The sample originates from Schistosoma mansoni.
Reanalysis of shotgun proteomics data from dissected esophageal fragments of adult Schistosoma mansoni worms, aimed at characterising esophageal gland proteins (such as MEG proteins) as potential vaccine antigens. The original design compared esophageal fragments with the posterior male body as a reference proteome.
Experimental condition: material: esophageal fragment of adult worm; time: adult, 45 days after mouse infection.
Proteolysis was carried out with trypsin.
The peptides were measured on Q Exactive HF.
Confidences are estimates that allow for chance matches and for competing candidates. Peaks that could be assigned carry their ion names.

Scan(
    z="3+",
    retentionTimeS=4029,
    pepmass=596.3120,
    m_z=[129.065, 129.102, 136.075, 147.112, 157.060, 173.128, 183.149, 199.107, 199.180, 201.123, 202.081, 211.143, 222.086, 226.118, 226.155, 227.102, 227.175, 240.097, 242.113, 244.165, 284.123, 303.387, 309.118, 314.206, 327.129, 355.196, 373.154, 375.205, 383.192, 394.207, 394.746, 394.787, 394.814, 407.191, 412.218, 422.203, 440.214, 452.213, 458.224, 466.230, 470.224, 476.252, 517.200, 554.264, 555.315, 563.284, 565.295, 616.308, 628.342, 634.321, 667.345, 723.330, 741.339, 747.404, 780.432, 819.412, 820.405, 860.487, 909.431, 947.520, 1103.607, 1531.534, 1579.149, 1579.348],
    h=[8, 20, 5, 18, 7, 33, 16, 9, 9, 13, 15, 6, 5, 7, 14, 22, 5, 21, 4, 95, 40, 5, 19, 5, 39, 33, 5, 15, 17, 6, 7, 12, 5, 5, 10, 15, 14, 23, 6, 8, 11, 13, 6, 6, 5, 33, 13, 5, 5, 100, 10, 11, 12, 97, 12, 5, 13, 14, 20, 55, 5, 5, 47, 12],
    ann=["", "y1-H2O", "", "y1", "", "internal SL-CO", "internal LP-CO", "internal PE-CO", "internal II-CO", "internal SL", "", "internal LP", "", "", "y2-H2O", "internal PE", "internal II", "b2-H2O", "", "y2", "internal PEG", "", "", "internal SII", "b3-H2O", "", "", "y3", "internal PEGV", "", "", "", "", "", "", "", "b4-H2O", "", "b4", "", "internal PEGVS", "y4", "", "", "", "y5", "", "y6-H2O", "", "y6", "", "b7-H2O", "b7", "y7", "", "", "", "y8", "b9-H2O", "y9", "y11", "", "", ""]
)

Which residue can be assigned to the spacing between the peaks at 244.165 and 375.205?
gap=131.040; residue=methionine (M); residue mass=131.040

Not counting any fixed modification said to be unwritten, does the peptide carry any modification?
No, none to report.

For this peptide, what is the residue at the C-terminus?
Lysine, i.e. K.

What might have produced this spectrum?
EQSLPEGVSIIASTMPK (confidence 99%)

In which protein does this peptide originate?
Antigen Sm21.7 (SM21.7, P32070), residues 88 to 104.

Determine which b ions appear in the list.
b4 and b7.

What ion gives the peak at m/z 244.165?
That's y2 at m/z 244.165, in other words the last 2 residues (PK), charge 1+.

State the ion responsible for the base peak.
m/z 634.321, ion y6, the last 6 residues (ASTMPK), charge 1+.